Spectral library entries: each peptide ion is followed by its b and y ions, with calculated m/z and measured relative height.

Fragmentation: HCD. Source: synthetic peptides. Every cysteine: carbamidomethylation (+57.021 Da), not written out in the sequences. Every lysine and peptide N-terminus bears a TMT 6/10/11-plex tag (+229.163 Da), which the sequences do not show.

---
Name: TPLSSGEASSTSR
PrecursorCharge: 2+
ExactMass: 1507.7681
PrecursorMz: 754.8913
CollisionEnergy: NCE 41
ions:
  - [175.119, 38, "y1"]
  - [262.151, 12, "y2"]
  - [331.218, 100, "b1"]
  - [363.199, 7, "y3"]
  - [428.271, 1, "b2"]
  - [450.231, 7, "y4"]
  - [537.263, 7, "y5"]
  - [541.355, 14, "b3"]
  - [589.786, 1, "y12^2+"]
  - [608.300, 31, "y6"]
  - [628.387, 11, "b4"]
  - [715.419, 7, "b5"]
  - [737.342, 3, "y7"]
  - [772.440, 9, "b6"]
  - [794.364, 9, "y8"]
  - [881.396, 12, "y9"]
  - [901.483, 15, "b7"]
  - [968.428, 23, "y10"]
  - [972.520, 5, "b8"]
  - [1059.552, 3, "b9"]
  - [1081.512, 10, "y11"]
  - [1146.584, 2, "b10"]
  - [1178.565, 59, "y12"]

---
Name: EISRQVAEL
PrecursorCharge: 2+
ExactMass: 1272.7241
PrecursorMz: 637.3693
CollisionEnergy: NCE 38
ions:
  - [132.102, 12, "y1"]
  - [261.145, 6, "y2"]
  - [332.182, 5, "y3"]
  - [358.219, 54, "b4^2+"]
  - [359.213, 42, "b1"]
  - [422.248, 29, "b5^2+"]
  - [471.782, 28, "b6^2+"]
  - [472.297, 38, "b2"]
  - [507.301, 45, "b7^2+"]
  - [559.329, 18, "b3"]
  - [571.822, 100, "b8^2+"]
  - [715.430, 16, "b4"]
  - [802.442, 17, "y7"]
  - [843.489, 2, "b5"]
  - [915.526, 31, "y8"]
  - [942.557, 3, "b6"]
  - [1013.594, 5, "b7"]

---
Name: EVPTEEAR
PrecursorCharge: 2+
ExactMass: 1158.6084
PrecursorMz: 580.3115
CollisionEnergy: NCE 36
ions:
  - [175.119, 48, "y1"]
  - [246.156, 100, "y2"]
  - [359.213, 50, "b1"]
  - [375.199, 19, "y3"]
  - [458.281, 68, "b2"]
  - [656.382, 13, "b4"]
  - [702.342, 58, "y6"]
  - [785.424, 41, "b5"]
  - [801.410, 30, "y7"]
  - [914.467, 53, "b6"]
  - [985.504, 17, "b7"]

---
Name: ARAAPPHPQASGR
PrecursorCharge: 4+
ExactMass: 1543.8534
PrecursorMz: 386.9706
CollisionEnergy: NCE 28
ions:
  - [175.119, 15, "y1"]
  - [229.158, 3, "b2^2+"]
  - [232.140, 2, "y2"]
  - [259.638, 1, "y5^2+"]
  - [264.676, 2, "b3^2+"]
  - [300.195, 46, "b4^2+"]
  - [308.164, 67, "y6^2+"]
  - [310.854, 4, "b7^3+"]
  - [319.172, 7, "y3"]
  - [343.205, 1, "b8^3+"]
  - [348.721, 65, "b5^2+"]
  - [376.694, 1, "y7^2+"]
  - [385.891, 3, "b9^3+"]
  - [390.210, 55, "y4"]
  - [397.248, 100, "b6^2+"]
  - [465.777, 45, "b7^2+"]
  - [473.746, 5, "y9^2+"]
  - [509.265, 1, "y10^2+"]
  - [518.268, 47, "y5"]
  - [599.383, 4, "b4"]
  - [615.321, 29, "y6"]
  - [696.435, 1, "b5"]
  - [752.380, 1, "y7"]
  - [793.488, 3, "b6"]
  - [849.433, 1, "y8"]

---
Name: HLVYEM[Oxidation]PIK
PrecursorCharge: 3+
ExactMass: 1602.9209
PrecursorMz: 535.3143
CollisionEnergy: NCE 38
ions:
  - [240.660, 5, "b2^2+"]
  - [290.194, 12, "b3^2+"]
  - [293.710, 19, "y3^2+"]
  - [367.229, 39, "b1"]
  - [371.726, 10, "b4^2+"]
  - [376.276, 65, "y1"]
  - [436.247, 15, "b5^2+"]
  - [480.313, 56, "b2"]
  - [489.360, 24, "y2"]
  - [509.765, 3, "b6^2+"]
  - [579.382, 70, "b3"]
  - [586.413, 100, "y3"]
  - [733.448, 3, "y4"]
  - [742.445, 17, "b4"]
  - [862.491, 1, "y5"]
  - [871.488, 17, "b5"]
  - [1018.523, 2, "b6"]

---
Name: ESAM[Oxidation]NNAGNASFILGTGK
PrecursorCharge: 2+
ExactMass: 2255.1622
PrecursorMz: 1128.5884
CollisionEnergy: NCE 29
ions:
  - [359.213, 33, "b1"]
  - [376.276, 25, "y1"]
  - [433.297, 52, "y2"]
  - [446.245, 19, "b2"]
  - [517.282, 24, "b3"]
  - [534.345, 29, "y3"]
  - [591.366, 100, "y4"]
  - [664.317, 15, "b4"]
  - [704.450, 72, "y5"]
  - [778.360, 10, "b5"]
  - [817.534, 34, "y6"]
  - [892.403, 18, "b6"]
  - [963.440, 17, "b7"]
  - [964.603, 21, "y7"]
  - [1020.462, 9, "b8"]
  - [1051.635, 35, "y8"]
  - [1122.672, 24, "y9"]
  - [1134.505, 18, "b9"]
  - [1205.542, 15, "b10"]
  - [1236.715, 14, "y10"]
  - [1292.574, 11, "b11"]
  - [1293.736, 44, "y11"]
  - [1364.774, 26, "y12"]
  - [1439.642, 13, "b12"]
  - [1478.816, 12, "y13"]
  - [1552.726, 21, "b13"]
  - [1592.859, 15, "y14"]
  - [1665.810, 20, "b14"]
  - [1722.832, 6, "b15"]
  - [1897.964, 5, "y17"]

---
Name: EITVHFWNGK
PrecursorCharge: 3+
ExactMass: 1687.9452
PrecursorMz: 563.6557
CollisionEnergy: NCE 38
ions:
  - [359.213, 8, "b1"]
  - [376.276, 11, "y1"]
  - [405.240, 55, "b5^2+"]
  - [433.297, 35, "y2"]
  - [472.297, 10, "b2"]
  - [478.774, 8, "b6^2+"]
  - [509.277, 3, "y6^2+"]
  - [547.340, 62, "y3"]
  - [571.813, 2, "b7^2+"]
  - [573.345, 53, "b3"]
  - [628.835, 2, "b8^2+"]
  - [665.877, 1, "y9^2+"]
  - [672.413, 100, "b4"]
  - [733.419, 54, "y4"]
  - [809.472, 13, "b5"]
  - [880.488, 22, "y5"]
  - [956.540, 2, "b6"]
  - [1017.547, 2, "y6"]

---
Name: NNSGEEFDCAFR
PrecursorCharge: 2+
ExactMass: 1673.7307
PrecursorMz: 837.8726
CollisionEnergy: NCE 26
ions:
  - [175.119, 23, "y1"]
  - [322.187, 2, "y2"]
  - [344.213, 16, "b1"]
  - [393.224, 5, "y3"]
  - [458.256, 12, "b2"]
  - [545.288, 11, "b3"]
  - [553.255, 100, "y4"]
  - [602.310, 5, "b4"]
  - [668.282, 5, "y5"]
  - [731.352, 17, "b5"]
  - [815.350, 17, "y6"]
  - [860.395, 28, "b6"]
  - [944.393, 12, "y7"]
  - [1007.463, 9, "b7"]
  - [1073.436, 2, "y8"]
  - [1122.490, 78, "b8"]
  - [1130.457, 9, "y9"]
  - [1217.489, 12, "y10"]
  - [1282.521, 6, "b9"]
  - [1331.532, 13, "y11"]
  - [1353.558, 12, "b10"]
  - [1500.626, 12, "b11"]